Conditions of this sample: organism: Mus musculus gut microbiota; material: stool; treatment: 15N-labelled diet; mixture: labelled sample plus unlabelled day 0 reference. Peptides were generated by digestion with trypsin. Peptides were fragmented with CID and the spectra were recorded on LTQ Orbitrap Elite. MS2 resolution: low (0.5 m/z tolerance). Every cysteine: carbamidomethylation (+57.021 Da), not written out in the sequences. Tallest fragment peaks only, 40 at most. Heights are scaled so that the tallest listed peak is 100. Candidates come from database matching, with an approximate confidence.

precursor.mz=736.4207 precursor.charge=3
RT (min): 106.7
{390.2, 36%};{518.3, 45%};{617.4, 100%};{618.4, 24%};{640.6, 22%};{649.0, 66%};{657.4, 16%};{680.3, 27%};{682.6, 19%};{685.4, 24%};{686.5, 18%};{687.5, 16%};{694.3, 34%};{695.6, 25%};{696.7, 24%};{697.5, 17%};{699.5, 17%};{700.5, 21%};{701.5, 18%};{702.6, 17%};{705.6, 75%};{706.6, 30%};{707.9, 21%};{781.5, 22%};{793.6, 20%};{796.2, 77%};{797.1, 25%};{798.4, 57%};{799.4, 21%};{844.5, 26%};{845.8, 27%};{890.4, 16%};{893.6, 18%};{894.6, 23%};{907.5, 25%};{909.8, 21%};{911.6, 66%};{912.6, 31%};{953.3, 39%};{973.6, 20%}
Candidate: ISNIQEILPLLEQVVQSGAR 90%
Modifications: none
Molecular formula: C97H167N27O31
Theoretical neutral mass: 2206.2321 Da
Intensity explained: 67%
Backbone bonds with an ion: 9 of 19
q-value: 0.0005
Precursor neutral mass: 2206.240 Da
Residues the ladder does not order: I1-E6, P9-L11, Q13-V14, G18-R20
Fragment matches:
y4 390.2
y5 518.3
y6 617.4
y6 M+1 618.4
y12^2 649.0
a6 657.4
b12^2 682.6
b6 685.4
y13^2 705.6
b14^2 796.2
b7 798.4
b7 M+1 799.4
y8 844.5
b15^2 845.8
b8-H2O 893.6
b8-NH3 894.6
b16^2 909.8
b8 911.6
b8 M+1 912.6
b17^2 953.3
y9 973.6